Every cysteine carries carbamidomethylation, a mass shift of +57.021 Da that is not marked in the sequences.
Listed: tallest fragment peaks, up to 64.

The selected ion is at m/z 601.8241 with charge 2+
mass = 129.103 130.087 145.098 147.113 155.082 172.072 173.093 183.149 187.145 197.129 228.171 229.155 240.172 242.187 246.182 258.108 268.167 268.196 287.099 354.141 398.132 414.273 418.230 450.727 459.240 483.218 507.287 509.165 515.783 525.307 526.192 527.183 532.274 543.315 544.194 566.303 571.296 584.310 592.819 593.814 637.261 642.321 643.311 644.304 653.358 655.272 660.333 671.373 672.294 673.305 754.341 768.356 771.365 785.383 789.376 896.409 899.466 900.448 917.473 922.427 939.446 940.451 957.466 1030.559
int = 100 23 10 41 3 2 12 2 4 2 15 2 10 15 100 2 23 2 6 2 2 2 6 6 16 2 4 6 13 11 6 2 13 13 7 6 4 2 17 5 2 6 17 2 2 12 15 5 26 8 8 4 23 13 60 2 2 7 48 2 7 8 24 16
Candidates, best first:
1) ATIKEQNGDVK 99%
Precursor error: +2.8 ppm; Source protein: 26S proteasome non-ATPase regulatory subunit 12 (PSMD12, O00232); Position in protein: 150-160; Taxon: Homo sapiens; Residues the ladder does not order: G8-D9
Explained peaks: y1-H2O = 129.103; y1-NH3 = 130.087; a2 = 145.098; y1 = 147.113; b2-H2O = 155.082; internal NG = 172.072; b2 = 173.093; y2-H2O = 228.171; y2-NH3 = 229.155; internal IK = 242.187; y2 = 246.182; internal EQ = 258.108; b3-H2O = 268.167; internal NGD = 287.099; b4 = 414.273; y4 = 418.230; y8-NH3²⁺ = 450.727; y8²⁺ = 459.240; y9²⁺ = 515.783; b5-H2O = 525.307; y5 = 532.274; b5 = 543.315; y10²⁺ = 566.303; precursor-H2O²⁺ = 592.819; y6-H2O = 642.321; y6-NH3 = 643.311; b6-H2O = 653.358; y6 = 660.333; b6 = 671.373; y7-H2O = 771.365; y7 = 789.376; y8-H2O = 899.466; y8-NH3 = 900.448; y8 = 917.473; b9 = 957.466; y9 = 1030.559

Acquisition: The sample was prepared from Homo sapiens. Spectra were acquired by HCD fragmentation.